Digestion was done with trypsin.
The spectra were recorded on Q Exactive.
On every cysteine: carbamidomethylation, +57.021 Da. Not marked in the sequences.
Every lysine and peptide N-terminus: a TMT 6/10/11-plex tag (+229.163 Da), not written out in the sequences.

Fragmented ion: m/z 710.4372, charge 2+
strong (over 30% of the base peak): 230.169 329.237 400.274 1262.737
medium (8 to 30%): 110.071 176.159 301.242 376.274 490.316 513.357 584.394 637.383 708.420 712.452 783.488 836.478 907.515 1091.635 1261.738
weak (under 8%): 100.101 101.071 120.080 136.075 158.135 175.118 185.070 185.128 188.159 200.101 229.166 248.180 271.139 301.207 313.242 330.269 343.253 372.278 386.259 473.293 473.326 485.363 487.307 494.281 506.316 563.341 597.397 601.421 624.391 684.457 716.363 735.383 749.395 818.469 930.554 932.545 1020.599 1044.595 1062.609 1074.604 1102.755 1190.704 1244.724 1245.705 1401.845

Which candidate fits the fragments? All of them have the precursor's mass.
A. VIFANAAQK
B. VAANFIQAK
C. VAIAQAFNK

Answer: C, VAIAQAFNK. Count of matched b and y ions: 4 for A, 6 for B and 16 for C.

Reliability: very strong, 99%
Labelled peaks: immonium Q at 101.071 | immonium F at 120.080 | internal-AI at 185.128 | internal-AQ at 200.101 | whole tag at 230.169 | internal-AQA at 271.139 | a1 at 301.242 | b1 at 329.237 | a2 at 372.278 | y1 at 376.274 | b2 at 400.274 | y2-17 at 473.293 | a3 at 485.363 | y2 at 490.316 | b3 at 513.357 | b4 at 584.394 | y3 at 637.383 | a5 at 684.457 | y4 at 708.420 | b5 at 712.452 | b6 at 783.488 | y5 at 836.478 | y6 at 907.515 | b7 at 930.554 | y7 at 1020.599 | b8 at 1044.595 | y8-17 at 1074.604 | y8 at 1091.635